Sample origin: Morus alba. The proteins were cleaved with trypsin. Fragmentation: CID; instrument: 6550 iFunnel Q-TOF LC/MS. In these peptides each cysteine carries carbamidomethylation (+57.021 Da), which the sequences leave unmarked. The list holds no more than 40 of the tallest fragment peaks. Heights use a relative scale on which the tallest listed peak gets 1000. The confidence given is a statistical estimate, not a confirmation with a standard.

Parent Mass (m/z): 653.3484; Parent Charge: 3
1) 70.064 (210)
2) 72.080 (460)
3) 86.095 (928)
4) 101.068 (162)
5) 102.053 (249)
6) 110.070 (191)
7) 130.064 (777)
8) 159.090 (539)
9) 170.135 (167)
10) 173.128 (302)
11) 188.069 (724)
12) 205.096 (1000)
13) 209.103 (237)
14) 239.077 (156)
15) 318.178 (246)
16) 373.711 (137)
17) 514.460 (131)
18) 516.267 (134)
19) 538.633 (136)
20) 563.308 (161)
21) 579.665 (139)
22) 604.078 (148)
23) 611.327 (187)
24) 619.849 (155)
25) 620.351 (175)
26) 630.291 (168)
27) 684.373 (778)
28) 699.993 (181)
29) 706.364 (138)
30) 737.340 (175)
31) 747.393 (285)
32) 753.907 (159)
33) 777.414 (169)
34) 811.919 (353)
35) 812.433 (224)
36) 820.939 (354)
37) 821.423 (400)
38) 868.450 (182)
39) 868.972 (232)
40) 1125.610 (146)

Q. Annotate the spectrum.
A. 205.096 (y1), 86.095 (immonium L/I), 684.373 (b13^2+), 159.090 (immonium W), 72.080 (immonium V), 811.919 (b15-18^2+), 102.053 (immonium E), 318.178 (y2), 209.103 (b2), 70.064 (immonium P), 110.070 (immonium H), 620.351 (b12^2+ M+1), 777.414 (b14^2+), 563.308 (b11^2+), 619.849 (b12^2+), 1125.610 (b11), 516.267 (b5)

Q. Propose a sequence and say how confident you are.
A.
- AHAVHPITAVQLEWSLW - very high